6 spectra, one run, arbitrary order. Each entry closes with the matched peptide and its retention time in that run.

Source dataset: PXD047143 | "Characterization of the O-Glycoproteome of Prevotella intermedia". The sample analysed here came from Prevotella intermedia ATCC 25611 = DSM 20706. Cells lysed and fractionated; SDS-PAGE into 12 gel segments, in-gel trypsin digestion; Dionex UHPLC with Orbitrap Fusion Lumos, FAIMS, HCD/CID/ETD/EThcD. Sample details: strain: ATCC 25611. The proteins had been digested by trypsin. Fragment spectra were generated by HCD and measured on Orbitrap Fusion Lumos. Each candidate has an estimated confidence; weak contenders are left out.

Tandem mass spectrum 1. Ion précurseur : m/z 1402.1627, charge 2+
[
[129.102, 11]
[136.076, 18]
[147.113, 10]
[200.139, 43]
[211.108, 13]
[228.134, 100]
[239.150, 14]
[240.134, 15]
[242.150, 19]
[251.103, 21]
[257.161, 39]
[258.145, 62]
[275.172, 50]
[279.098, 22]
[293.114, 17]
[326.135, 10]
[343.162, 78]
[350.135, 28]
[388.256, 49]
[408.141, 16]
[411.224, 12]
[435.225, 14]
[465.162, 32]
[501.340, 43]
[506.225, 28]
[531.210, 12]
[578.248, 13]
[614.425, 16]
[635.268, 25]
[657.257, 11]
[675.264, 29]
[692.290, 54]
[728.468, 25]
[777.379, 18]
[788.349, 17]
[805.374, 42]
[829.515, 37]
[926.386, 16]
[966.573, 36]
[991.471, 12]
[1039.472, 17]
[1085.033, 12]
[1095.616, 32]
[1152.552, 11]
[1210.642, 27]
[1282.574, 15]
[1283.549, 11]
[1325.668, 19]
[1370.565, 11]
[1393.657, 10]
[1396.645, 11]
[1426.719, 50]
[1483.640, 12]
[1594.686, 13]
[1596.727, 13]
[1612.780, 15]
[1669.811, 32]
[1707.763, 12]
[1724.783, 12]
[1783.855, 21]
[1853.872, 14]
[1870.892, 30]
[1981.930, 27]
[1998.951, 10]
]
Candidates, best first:
* NLDYEGIQSNGWTDDEHTNLLIQK, almost certain
Peaks accounted for:
[
[129.102, 11] y1-18
[136.076, 18] Y immonium
[147.113, 10] y1
[200.139, 43] a2
[211.108, 13] b2-17
[228.134, 100] b2
[239.150, 14] ?
[240.134, 15] ?
[242.150, 19] internal IQ
[251.103, 21] internal DY-28
[257.161, 39] y2-18
[258.145, 62] y2-17
[275.172, 50] y2
[279.098, 22] internal DY
[293.114, 17] internal YE
[326.135, 10] b3-17
[343.162, 78] b3
[350.135, 28] internal YEG
[388.256, 49] y3
[408.141, 16] internal DYE
[411.224, 12] ?
[435.225, 14] ?
[465.162, 32] internal DYEG
[501.340, 43] y4
[506.225, 28] b4
[531.210, 12] ?
[578.248, 13] ?
[614.425, 16] y5
[635.268, 25] b5
[657.257, 11] ?
[675.264, 29] b6-17
[692.290, 54] b6
[728.468, 25] y6
[777.379, 18] a7
[788.349, 17] b7-17
[805.374, 42] b7
[829.515, 37] y7
[926.386, 16] ?
[966.573, 36] y8
[991.471, 12] y17-17^2
[1039.472, 17] ?
[1085.033, 12] y19^2
[1095.616, 32] y9
[1152.552, 11] ?
[1210.642, 27] y10
[1282.574, 15] ?
[1283.549, 11] ?
[1325.668, 19] y11
[1370.565, 11] ?
[1393.657, 10] p-17^2
[1396.645, 11] ?
[1426.719, 50] y12
[1483.640, 12] ?
[1594.686, 13] ?
[1596.727, 13] ?
[1612.780, 15] ?
[1669.811, 32] y14
[1707.763, 12] ?
[1724.783, 12] ?
[1783.855, 21] y15
[1853.872, 14] y16-17
[1870.892, 30] y16
[1981.930, 27] y17-17
[1998.951, 10] y17
]
RT (min): 43.0

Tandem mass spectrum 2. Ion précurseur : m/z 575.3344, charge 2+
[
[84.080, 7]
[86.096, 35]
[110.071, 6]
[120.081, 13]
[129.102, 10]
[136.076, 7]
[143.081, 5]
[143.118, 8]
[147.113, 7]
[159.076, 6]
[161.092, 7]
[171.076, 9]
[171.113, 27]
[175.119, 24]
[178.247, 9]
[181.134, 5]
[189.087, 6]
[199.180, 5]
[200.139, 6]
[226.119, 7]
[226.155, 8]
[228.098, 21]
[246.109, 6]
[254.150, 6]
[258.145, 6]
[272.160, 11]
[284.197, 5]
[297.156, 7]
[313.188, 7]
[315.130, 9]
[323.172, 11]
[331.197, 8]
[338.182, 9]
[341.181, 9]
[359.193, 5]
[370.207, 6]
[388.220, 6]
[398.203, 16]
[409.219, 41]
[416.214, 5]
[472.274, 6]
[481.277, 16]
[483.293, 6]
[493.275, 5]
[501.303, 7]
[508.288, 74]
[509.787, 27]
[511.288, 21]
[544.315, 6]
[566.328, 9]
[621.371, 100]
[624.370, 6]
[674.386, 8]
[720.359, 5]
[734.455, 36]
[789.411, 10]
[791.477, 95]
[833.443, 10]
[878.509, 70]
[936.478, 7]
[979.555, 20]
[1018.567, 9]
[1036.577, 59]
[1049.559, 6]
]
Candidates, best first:
* LGTSGLIVAYR, almost certain
Peaks accounted for:
[
[84.080, 7] ?
[86.096, 35] L/I immonium
[110.071, 6] ?
[120.081, 13] ?
[129.102, 10] ?
[136.076, 7] Y immonium
[143.081, 5] ?
[143.118, 8] a2
[147.113, 7] ?
[159.076, 6] internal GT
[161.092, 7] internal TS-28
[171.076, 9] internal TS-18
[171.113, 27] b2
[175.119, 24] y1
[178.247, 9] ?
[181.134, 5] ?
[189.087, 6] internal TS
[199.180, 5] ?
[200.139, 6] ?
[226.119, 7] ?
[226.155, 8] ?
[228.098, 21] internal GTS-18
[246.109, 6] internal GTS
[254.150, 6] b3-18
[258.145, 6] internal SGL
[272.160, 11] b3
[284.197, 5] internal GLI
[297.156, 7] ?
[313.188, 7] ?
[315.130, 9] ?
[323.172, 11] ?
[331.197, 8] a4
[338.182, 9] y2
[341.181, 9] b4-18
[359.193, 5] b4
[370.207, 6] ?
[388.220, 6] a5
[398.203, 16] b5-18
[409.219, 41] y3
[416.214, 5] b5
[472.274, 6] ?
[481.277, 16] y9-18^2
[483.293, 6] ?
[493.275, 5] ?
[501.303, 7] ?
[508.288, 74] y4
[509.787, 27] y10-18^2
[511.288, 21] b6-18
[544.315, 6] ?
[566.328, 9] p-18^2
[621.371, 100] y5
[624.370, 6] b7-18
[674.386, 8] ?
[720.359, 5] ?
[734.455, 36] y6
[789.411, 10] ?
[791.477, 95] y7
[833.443, 10] ?
[878.509, 70] y8
[936.478, 7] ?
[979.555, 20] y9
[1018.567, 9] y10-18
[1036.577, 59] y10
[1049.559, 6] ?
]
RT (min): 37.0

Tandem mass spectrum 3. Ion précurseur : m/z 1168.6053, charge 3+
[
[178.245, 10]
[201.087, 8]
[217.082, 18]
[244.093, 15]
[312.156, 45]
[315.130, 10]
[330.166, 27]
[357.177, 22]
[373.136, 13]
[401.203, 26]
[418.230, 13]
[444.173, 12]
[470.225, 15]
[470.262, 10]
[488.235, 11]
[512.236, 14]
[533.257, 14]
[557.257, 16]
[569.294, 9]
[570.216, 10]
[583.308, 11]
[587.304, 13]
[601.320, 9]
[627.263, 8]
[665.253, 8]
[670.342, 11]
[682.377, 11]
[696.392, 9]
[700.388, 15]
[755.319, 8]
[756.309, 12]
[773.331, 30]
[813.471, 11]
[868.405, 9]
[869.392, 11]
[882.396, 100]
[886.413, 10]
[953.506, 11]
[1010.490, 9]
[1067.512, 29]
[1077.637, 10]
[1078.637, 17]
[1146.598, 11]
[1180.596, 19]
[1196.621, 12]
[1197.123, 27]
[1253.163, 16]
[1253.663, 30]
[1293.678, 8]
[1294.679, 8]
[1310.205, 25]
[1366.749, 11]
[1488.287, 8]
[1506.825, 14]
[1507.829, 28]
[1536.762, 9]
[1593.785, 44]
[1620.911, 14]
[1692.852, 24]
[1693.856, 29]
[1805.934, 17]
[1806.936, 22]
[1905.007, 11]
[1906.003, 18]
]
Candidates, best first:
* DTIAENELIITADTVVIVGNEILGKPHDDAEAK, almost certain
Peaks accounted for:
[
[178.245, 10] ?
[201.087, 8] internal AE
[217.082, 18] b2
[244.093, 15] internal EN
[312.156, 45] b3-18
[315.130, 10] internal AEN
[330.166, 27] b3
[357.177, 22] internal NEL
[373.136, 13] internal ENE
[401.203, 26] b4
[418.230, 13] y4
[444.173, 12] internal AENE
[470.225, 15] ?
[470.262, 10] internal NELI
[488.235, 11] ?
[512.236, 14] b5-18
[533.257, 14] y5
[557.257, 16] ?
[569.294, 9] ?
[570.216, 10] ?
[583.308, 11] ?
[587.304, 13] ?
[601.320, 9] ?
[627.263, 8] b6-17
[665.253, 8] internal PHDDAE
[670.342, 11] ?
[682.377, 11] ?
[696.392, 9] ?
[700.388, 15] ?
[755.319, 8] b7-18
[756.309, 12] b7-17
[773.331, 30] b7
[813.471, 11] ?
[868.405, 9] b8-18
[869.392, 11] b8-17
[882.396, 100] y8
[886.413, 10] b8
[953.506, 11] ?
[1010.490, 9] y9
[1067.512, 29] y10
[1077.637, 10] ?
[1078.637, 17] ?
[1146.598, 11] ?
[1180.596, 19] y11
[1196.621, 12] y23^2
[1197.123, 27] y23^2 iso1
[1253.163, 16] y24^2
[1253.663, 30] y24^2 iso1
[1293.678, 8] y12
[1294.679, 8] y12 iso1
[1310.205, 25] ?
[1366.749, 11] ?
[1488.287, 8] ?
[1506.825, 14] ?
[1507.829, 28] ?
[1536.762, 9] y14
[1593.785, 44] y15
[1620.911, 14] ?
[1692.852, 24] y16
[1693.856, 29] y16 iso1
[1805.934, 17] y17
[1806.936, 22] y17 iso1
[1905.007, 11] y18
[1906.003, 18] y18 iso1
]
RT (min): 64.2

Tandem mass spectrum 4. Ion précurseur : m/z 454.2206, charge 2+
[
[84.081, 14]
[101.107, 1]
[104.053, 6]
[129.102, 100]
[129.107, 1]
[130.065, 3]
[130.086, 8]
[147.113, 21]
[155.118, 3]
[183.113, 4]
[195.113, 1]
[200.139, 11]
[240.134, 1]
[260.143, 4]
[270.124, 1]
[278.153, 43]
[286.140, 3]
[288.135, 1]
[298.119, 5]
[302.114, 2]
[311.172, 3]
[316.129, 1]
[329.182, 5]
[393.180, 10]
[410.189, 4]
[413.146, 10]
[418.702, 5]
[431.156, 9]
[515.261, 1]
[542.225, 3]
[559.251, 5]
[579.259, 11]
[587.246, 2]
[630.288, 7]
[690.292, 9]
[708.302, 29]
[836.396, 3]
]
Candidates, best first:
* AKEWDMK, almost certain
Peaks accounted for:
[
[84.081, 14] K-17 immonium
[101.107, 1] K immonium
[104.053, 6] M immonium
[129.102, 100] y1-18
[129.107, 1] ?
[130.065, 3] ?
[130.086, 8] y1-17
[147.113, 21] y1
[155.118, 3] ?
[183.113, 4] b2-17
[195.113, 1] ?
[200.139, 11] b2
[240.134, 1] ?
[260.143, 4] y2-18
[270.124, 1] ?
[278.153, 43] y2
[286.140, 3] ?
[288.135, 1] internal EW-28
[298.119, 5] internal EW-18
[302.114, 2] internal WD
[311.172, 3] b3-18
[316.129, 1] internal EW
[329.182, 5] b3
[393.180, 10] y3
[410.189, 4] y6-17^2
[413.146, 10] internal EWD-18
[418.702, 5] y6^2
[431.156, 9] internal EWD
[515.261, 1] b4
[542.225, 3] ?
[559.251, 5] internal KEWD
[579.259, 11] y4
[587.246, 2] ?
[630.288, 7] b5
[690.292, 9] y5-18
[708.302, 29] y5
[836.396, 3] y6
]
RT (min): 21.0

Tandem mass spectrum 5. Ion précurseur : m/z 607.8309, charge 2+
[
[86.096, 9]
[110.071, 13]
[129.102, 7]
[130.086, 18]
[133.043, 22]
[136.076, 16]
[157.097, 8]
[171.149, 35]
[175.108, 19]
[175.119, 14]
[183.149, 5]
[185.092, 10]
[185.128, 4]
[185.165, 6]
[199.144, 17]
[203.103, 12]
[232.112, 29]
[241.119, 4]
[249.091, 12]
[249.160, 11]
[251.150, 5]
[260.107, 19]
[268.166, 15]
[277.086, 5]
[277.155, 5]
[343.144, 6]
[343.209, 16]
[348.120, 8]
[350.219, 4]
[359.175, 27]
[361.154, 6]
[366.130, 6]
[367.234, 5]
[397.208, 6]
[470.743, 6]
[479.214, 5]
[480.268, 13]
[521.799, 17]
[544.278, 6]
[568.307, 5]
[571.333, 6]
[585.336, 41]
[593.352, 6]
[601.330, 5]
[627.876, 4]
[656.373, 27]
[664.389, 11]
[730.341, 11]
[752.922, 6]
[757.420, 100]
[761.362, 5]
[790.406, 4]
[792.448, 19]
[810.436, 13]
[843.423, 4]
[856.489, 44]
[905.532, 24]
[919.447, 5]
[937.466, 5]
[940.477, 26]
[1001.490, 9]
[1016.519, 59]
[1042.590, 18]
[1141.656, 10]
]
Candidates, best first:
* VVC[+57.0215]VTAPLAER, almost certain
Peaks accounted for:
[
[86.096, 9] L/I immonium
[110.071, 13] ?
[129.102, 7] ?
[130.086, 18] ?
[133.043, 22] C(cam) immonium
[136.076, 16] ?
[157.097, 8] ?
[171.149, 35] a2
[175.108, 19] ?
[175.119, 14] y1
[183.149, 5] ?
[185.092, 10] ?
[185.128, 4] internal LA
[185.165, 6] ?
[199.144, 17] b2
[203.103, 12] ?
[232.112, 29] internal VC[+57.0215]-28
[241.119, 4] ?
[249.091, 12] ?
[249.160, 11] ?
[251.150, 5] ?
[260.107, 19] internal VC[+57.0215]
[268.166, 15] ?
[277.086, 5] ?
[277.155, 5] ?
[343.144, 6] internal C[+57.0215]VT-18
[343.209, 16] ?
[348.120, 8] ?
[350.219, 4] ?
[359.175, 27] b3
[361.154, 6] internal C[+57.0215]VT
[366.130, 6] ?
[367.234, 5] ?
[397.208, 6] ?
[470.743, 6] ?
[479.214, 5] ?
[480.268, 13] ?
[521.799, 17] ?
[544.278, 6] ?
[568.307, 5] y5-17
[571.333, 6] ?
[585.336, 41] y5
[593.352, 6] ?
[601.330, 5] ?
[627.876, 4] ?
[656.373, 27] y6
[664.389, 11] ?
[730.341, 11] ?
[752.922, 6] ?
[757.420, 100] y7
[761.362, 5] ?
[790.406, 4] ?
[792.448, 19] ?
[810.436, 13] ?
[843.423, 4] ?
[856.489, 44] y8
[905.532, 24] ?
[919.447, 5] ?
[937.466, 5] ?
[940.477, 26] ?
[1001.490, 9] ?
[1016.519, 59] y9
[1042.590, 18] ?
[1141.656, 10] ?
]
Likely also present: M[+15.9949]EPIGEFYSK, 2+, precursor 608.78. Ions: b2 277.086, y3 397.208, y4 544.278, y6 730.341, y7 843.423, y8 940.477
RT (min): 32.2

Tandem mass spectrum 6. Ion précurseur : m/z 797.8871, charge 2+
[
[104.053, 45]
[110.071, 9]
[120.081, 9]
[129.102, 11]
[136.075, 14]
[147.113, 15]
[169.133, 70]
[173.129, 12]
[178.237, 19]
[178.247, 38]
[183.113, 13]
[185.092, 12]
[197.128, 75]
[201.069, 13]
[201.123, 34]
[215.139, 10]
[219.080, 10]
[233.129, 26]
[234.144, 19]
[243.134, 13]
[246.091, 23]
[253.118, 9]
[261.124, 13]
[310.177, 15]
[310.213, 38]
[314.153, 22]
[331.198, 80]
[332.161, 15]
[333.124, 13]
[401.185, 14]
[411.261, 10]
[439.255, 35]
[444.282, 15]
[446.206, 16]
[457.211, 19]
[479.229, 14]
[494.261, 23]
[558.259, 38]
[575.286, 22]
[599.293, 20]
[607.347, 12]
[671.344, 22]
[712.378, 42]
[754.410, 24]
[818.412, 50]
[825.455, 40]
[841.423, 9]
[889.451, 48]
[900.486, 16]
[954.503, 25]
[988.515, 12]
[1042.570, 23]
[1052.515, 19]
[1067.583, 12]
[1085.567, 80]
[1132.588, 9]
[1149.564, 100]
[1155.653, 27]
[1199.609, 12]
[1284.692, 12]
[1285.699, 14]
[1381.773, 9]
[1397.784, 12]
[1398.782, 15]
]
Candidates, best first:
* LSMNPYAFITM[+15.9949]YK, almost certain
Peaks accounted for:
[
[104.053, 45] M immonium
[110.071, 9] ?
[120.081, 9] F immonium
[129.102, 11] y1-18
[136.075, 14] Y immonium
[147.113, 15] y1
[169.133, 70] ?
[173.129, 12] a2
[178.237, 19] ?
[178.247, 38] ?
[183.113, 13] b2-18
[185.092, 12] ?
[197.128, 75] ?
[201.069, 13] ?
[201.123, 34] b2
[215.139, 10] ?
[219.080, 10] ?
[233.129, 26] ?
[234.144, 19] ?
[243.134, 13] ?
[246.091, 23] ?
[253.118, 9] ?
[261.124, 13] ?
[310.177, 15] y2
[310.213, 38] ?
[314.153, 22] b3-18
[331.198, 80] ?
[332.161, 15] b3
[333.124, 13] internal SMN
[401.185, 14] ?
[411.261, 10] ?
[439.255, 35] ?
[444.282, 15] ?
[446.206, 16] b4
[457.211, 19] y3
[479.229, 14] internal PYAF
[494.261, 23] y4-64
[558.259, 38] y4
[575.286, 22] y9^2
[599.293, 20] ?
[607.347, 12] y5-64
[671.344, 22] y5
[712.378, 42] ?
[754.410, 24] y6-64
[818.412, 50] y6
[825.455, 40] y7-64
[841.423, 9] ?
[889.451, 48] y7
[900.486, 16] ?
[954.503, 25] ?
[988.515, 12] y8-64
[1042.570, 23] ?
[1052.515, 19] y8
[1067.583, 12] ?
[1085.567, 80] y9-64
[1132.588, 9] ?
[1149.564, 100] y9
[1155.653, 27] ?
[1199.609, 12] y10-64
[1284.692, 12] ?
[1285.699, 14] ?
[1381.773, 9] ?
[1397.784, 12] ?
[1398.782, 15] ?
]
RT (min): 49.2